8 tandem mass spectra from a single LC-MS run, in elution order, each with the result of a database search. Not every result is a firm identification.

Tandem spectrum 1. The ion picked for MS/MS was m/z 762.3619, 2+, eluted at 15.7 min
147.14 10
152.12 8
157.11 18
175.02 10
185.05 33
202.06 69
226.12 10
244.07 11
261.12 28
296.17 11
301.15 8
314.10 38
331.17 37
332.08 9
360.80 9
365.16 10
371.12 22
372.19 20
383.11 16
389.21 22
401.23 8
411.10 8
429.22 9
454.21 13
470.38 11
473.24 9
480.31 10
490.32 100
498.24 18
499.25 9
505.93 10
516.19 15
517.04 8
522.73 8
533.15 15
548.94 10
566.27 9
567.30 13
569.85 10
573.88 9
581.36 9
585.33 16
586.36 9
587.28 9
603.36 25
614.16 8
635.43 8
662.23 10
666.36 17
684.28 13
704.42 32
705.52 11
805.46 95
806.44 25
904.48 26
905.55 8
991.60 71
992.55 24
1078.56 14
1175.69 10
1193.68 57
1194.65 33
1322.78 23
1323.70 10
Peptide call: SNEDSSVTTITQNK - high, 99%
Precursor error: -1.2 ppm | Neutral mass: 1522.709 Da
Assigned peaks:
147.14 → y1
185.05 → b2-NH3
202.06 → b2
261.12 → y2
314.10 → b3-NH3
331.17 → b3
389.21 → y3
429.22 → b4-NH3
473.24 → y4-NH3
490.32 → y4
516.19 → b5-NH3
533.15 → b5
585.33 → y5-H2O
603.36 → y5
704.42 → y6
705.52 → y6 M+1
805.46 → y7
806.44 → y7 M+1
904.48 → y8
905.55 → y8 M+1
991.60 → y9
992.55 → y9 M+1
1078.56 → y10
1193.68 → y11
1194.65 → y11 M+1
1322.78 → y12
1323.70 → y12 M+1

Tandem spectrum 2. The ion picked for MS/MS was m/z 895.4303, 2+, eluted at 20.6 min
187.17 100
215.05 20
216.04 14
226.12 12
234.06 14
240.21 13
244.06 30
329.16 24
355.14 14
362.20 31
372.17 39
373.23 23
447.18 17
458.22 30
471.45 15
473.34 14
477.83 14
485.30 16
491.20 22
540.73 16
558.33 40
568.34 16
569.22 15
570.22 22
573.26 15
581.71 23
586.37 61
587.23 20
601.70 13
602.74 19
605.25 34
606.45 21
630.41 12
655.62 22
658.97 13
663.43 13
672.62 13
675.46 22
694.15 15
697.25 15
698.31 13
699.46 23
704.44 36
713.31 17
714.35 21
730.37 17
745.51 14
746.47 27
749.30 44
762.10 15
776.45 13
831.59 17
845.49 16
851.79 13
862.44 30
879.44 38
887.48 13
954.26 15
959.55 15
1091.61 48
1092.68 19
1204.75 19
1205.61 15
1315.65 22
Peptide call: TINEQLNDSAVNEKTN - high, 99%
Precursor error: -1.6 ppm | Neutral mass: 1788.846 Da
Assigned peaks:
187.17 → a2
215.05 → b2
234.06 → y2
329.16 → b3
362.20 → y3
458.22 → b4
491.20 → y4
558.33 → a5
568.34 → b5-H2O
586.37 → b5
587.23 → b5 M+1
605.25 → y5
699.46 → b6
704.44 → y6
862.44 → y8
1091.61 → y10
1092.68 → y10 M+1
1315.65 → y12-NH3

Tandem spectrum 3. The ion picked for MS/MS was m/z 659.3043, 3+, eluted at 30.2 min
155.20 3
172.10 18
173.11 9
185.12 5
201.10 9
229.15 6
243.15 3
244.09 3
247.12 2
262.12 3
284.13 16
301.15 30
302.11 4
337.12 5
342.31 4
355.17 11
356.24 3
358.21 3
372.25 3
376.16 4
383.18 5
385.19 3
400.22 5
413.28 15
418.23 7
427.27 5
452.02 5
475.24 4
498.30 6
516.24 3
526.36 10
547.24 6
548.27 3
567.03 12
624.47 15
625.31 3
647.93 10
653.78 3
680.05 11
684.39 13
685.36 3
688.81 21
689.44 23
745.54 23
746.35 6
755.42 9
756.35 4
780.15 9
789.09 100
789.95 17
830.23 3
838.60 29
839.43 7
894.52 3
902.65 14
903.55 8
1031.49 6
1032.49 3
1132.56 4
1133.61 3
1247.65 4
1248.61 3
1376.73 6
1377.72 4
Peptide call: GNEVSIEN[Deamidated]TEFAHEGVSR - high, 98%
Precursor error: -0.4 ppm | Neutral mass: 1974.891 Da
Assigned peaks:
172.10 → b2
262.12 → y2
284.13 → b3-NH3
301.15 → b3
383.18 → b4-NH3
418.23 → y4
516.24 → y9^2
526.36 → y14^3
547.24 → y5
567.03 → y10^2
624.47 → y11^2
680.05 → y12-H2O^2
684.39 → y6
685.36 → y6 M+1
688.81 → y12^2
745.54 → y13^2
755.42 → y7
756.35 → y7 M+1
780.15 → b14^2 or y14-H2O^2
789.09 → y14^2
838.60 → y15^2
902.65 → y8 or y16^2
1031.49 → y9
1032.49 → y9 M+1
1132.56 → y10
1133.61 → y10 M+1
1247.65 → y11
1248.61 → y11 M+1
1376.73 → y12
1377.72 → y12 M+1

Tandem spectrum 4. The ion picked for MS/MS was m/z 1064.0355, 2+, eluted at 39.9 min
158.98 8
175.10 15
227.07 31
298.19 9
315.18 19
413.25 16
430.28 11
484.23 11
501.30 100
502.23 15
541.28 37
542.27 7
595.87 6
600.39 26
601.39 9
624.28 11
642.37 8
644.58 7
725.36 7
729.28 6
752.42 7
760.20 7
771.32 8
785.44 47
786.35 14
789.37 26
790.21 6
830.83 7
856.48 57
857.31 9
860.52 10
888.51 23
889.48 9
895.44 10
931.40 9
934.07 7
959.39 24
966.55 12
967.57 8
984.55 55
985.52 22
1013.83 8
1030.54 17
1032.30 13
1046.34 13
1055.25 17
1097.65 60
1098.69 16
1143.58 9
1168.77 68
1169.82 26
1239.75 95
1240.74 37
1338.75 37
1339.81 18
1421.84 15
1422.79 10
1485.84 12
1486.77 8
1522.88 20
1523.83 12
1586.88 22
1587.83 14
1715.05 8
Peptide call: PEWQTM[Oxidation]VAALQAGQVPTQR - high, 99%
Precursor error: -0.7 ppm | Neutral mass: 2126.056 Da
Assigned peaks:
158.98 → W immonium
175.10 → y1
227.07 → b2
413.25 → b3
501.30 → y4
502.23 → y4 M+1
541.28 → b4
542.27 → b4 M+1
600.39 → y5
601.39 → y5 M+1
624.28 → b5-H2O
642.37 → b5
771.32 → b6-H2O
785.44 → y7
786.35 → y7 M+1
789.37 → b6
790.21 → b6 M+1
856.48 → y8
857.31 → y8 M+1
860.52 → a7
888.51 → b7
889.48 → b7 M+1
931.40 → a8
959.39 → b8
966.55 → y9-H2O
984.55 → y9
985.52 → y9 M+1
1030.54 → b9
1055.25 → p-H2O^2
1097.65 → y10
1098.69 → y10 M+1
1143.58 → b10
1168.77 → y11
1169.82 → y11 M+1
1239.75 → y12
1240.74 → y12 M+1
1338.75 → y13
1339.81 → y13 M+1
1485.84 → y14
1486.77 → y14 M+1
1586.88 → y15
1587.83 → y15 M+1
1715.05 → y16

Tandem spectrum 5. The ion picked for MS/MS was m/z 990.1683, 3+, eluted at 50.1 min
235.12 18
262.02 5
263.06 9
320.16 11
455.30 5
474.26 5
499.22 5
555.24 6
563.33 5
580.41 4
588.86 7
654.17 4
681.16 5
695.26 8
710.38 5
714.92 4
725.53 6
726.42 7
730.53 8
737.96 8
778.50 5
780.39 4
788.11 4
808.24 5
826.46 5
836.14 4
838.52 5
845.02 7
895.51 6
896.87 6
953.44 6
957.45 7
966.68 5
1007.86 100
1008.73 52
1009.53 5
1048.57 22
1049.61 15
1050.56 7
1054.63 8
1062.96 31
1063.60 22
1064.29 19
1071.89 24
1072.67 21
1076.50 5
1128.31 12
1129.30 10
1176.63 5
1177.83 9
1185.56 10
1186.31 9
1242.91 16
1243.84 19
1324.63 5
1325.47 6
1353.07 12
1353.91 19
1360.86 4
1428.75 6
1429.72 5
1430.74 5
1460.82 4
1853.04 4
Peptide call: VYGYDNIQPQTLDVALKPLQYNEER selected as M+2 - medium, 75% or VYGYDNIQPQ[Deamidated]TLDVALKPLQYNEER selected as M+1 - very low, 10% or VYGYDN[Deamidated]IQPQTLDVALKPLQYNEER selected as M+1 - very low, 5%
The 1 Da shift has two readings: isotope or deamidation.
Neutral mass: 2967.483 Da (M+2 peak)
Assigned peaks (best match):
235.12 → a2
263.06 → b2
320.16 → b3
455.30 → a4
588.86 → y9^2
681.16 → y11^2
695.26 → b6-NH3
710.38 → y5
714.92 → y18^3
730.53 → y12^2
788.11 → y13^2
838.52 → y6
953.44 → b8
1007.86 → y17^2
1048.57 → y8
1049.61 → y8 M+1
1062.96 → y18-H2O^2 or y18-NH3^2
1071.89 → y18^2
1128.31 → y19^2
1176.63 → y9
1185.56 → y20^2
1242.91 → y21^2
1353.07 → y23^2
1360.86 → y11

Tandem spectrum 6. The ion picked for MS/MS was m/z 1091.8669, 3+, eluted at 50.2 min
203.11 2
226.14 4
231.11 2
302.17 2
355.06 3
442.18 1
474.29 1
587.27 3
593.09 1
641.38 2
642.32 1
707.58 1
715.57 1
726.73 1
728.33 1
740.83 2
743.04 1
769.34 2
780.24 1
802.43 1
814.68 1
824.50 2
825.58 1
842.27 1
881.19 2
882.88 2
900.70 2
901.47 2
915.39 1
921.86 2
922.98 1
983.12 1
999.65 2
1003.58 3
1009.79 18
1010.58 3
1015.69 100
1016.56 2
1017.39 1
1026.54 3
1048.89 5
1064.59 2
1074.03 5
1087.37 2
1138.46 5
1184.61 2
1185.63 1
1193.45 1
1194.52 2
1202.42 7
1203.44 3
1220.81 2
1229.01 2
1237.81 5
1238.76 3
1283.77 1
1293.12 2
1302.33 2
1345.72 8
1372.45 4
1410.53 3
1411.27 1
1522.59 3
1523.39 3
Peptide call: MVPQESQAQEQPVFDYLVANVGKKPGMPAD - fairly high, 90%
Precursor error: -1.7 ppm | Neutral mass: 3272.579 Da
Assigned peaks:
302.17 → y3
587.27 → y6
1009.79 → y19^2
1064.59 → y20-H2O^2
1074.03 → y20^2
1202.42 → y22^2
1237.81 → y23^2
1522.59 → y28^2

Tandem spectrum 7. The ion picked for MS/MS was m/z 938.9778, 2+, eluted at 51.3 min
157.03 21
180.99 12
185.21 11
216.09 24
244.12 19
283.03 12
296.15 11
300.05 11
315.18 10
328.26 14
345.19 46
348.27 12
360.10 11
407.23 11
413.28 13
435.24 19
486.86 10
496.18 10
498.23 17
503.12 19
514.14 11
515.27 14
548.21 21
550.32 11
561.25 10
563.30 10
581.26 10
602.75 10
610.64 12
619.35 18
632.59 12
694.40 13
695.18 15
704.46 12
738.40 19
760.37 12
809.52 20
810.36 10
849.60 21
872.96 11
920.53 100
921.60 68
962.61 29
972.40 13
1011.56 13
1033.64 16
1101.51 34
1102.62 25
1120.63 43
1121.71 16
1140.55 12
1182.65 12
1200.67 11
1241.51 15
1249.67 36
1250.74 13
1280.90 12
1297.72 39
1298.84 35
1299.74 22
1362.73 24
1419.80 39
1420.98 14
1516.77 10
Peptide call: TNELGLESAIETALSNSK - high, 99%
Precursor error: -0.8 ppm | Neutral mass: 1875.941 Da
Assigned peaks:
216.09 → b2
328.26 → b3-NH3
345.19 → b3
348.27 → y3
435.24 → y4
498.23 → b5-NH3
515.27 → b5
548.21 → y5
619.35 → y6
849.60 → y8
962.61 → y9
1011.56 → b10-NH3
1033.64 → y10
1120.63 → y11
1121.71 → y11 M+1
1140.55 → b11-NH3
1249.67 → y12
1250.74 → y12 M+1
1362.73 → y13
1419.80 → y14
1420.98 → y14 M+1

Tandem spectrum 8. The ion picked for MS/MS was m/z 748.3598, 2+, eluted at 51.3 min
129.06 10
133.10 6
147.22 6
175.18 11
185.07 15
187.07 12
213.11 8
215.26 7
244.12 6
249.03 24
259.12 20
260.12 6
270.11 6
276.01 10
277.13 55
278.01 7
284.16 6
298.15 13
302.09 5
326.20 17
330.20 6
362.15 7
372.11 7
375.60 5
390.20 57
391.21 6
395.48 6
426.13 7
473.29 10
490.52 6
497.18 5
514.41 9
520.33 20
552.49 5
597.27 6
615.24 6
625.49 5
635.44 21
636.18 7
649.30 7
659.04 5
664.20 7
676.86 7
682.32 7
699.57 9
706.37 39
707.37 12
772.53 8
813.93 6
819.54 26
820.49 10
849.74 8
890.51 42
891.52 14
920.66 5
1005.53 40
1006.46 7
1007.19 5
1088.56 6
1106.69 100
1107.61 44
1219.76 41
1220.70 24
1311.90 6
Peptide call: M[Oxidation]Q[Deamidated]ITDAIADMLTR - high, 99%
Precursor error: -0.5 ppm | Neutral mass: 1494.705 Da
Assigned peaks:
175.18 → y1
249.03 → a2
259.12 → b2-H2O
277.13 → b2
362.15 → a3
372.11 → b3-H2O
390.20 → b3
391.21 → b3 M+1
473.29 → b4-H2O
520.33 → y4
635.44 → y5
649.30 → a6
706.37 → y6
707.37 → y6 M+1
772.53 → b7-H2O
819.54 → y7
820.49 → y7 M+1
890.51 → y8
891.52 → y8 M+1
1005.53 → y9
1006.46 → y9 M+1
1088.56 → y10-H2O
1106.69 → y10
1219.76 → y11

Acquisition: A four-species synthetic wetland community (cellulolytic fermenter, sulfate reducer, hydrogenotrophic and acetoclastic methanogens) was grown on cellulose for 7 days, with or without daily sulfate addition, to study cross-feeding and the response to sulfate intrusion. Cell pellets lysed in SDS/DTT buffer at 60 °C, TCA/acetone precipitation, filter-aided sample preparation with Trypsin/LysC digestion; 2D-LC-MS/MS, label-free, on an Orbitrap instrument. Sample details: organism: Ruminiclostridium cellulolyticum + Desulfovibrio vulgaris + Methanospirillum hungatei + Methanosaeta concilii; strain: H10 + Hildenborough + JF-1 + GP6; material: cells (quad-culture cell pellet); medium: modified VM medium with 10 g/L cellulose. Proteins were digested with trypsin. Spectra from LTQ Orbitrap Elite, fragmentation method HCD. Low-resolution MS/MS; allow 0.5 m/z on fragment masses.